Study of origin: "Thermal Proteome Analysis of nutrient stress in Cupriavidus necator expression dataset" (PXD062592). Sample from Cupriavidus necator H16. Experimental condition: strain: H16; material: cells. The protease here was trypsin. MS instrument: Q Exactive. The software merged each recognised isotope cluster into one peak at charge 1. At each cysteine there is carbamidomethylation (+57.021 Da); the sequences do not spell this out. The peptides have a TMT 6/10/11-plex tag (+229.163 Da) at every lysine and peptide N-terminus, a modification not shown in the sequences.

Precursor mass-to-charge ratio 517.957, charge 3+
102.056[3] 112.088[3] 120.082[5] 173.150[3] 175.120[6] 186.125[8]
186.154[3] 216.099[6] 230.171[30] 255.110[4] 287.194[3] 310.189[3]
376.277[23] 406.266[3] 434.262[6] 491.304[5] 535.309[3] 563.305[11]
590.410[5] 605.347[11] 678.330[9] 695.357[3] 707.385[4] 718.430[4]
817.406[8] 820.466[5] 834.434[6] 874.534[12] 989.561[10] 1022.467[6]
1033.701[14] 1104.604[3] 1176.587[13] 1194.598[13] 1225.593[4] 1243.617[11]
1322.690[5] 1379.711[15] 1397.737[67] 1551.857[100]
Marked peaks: y1+ 376.28 | y2+ 491.30 | y3+ 605.35 | y4+ 718.43 | y5+ 874.53 | y6+ 989.56 | b1+ 287.19 | b2+ 434.26 | b3+ 563.31 | b4+ 678.33 | b5+ 834.43 | b8+ 1176.59 | b5-NH3+ 817.41 | a2+ 406.27 | a3+ 535.31 | parent+ 1551.86 | E immonium 102.06 | R-NH3 immonium 112.09 | F immonium 120.08 | tag ion 230.17
Match: GFEDRINDK (99%)
Modifications: only the fixed ones; Formula: C62[13C]8H112N16[15N]2O21; Bonds covered: 8 of 8; Neutral mass: 1550.849 Da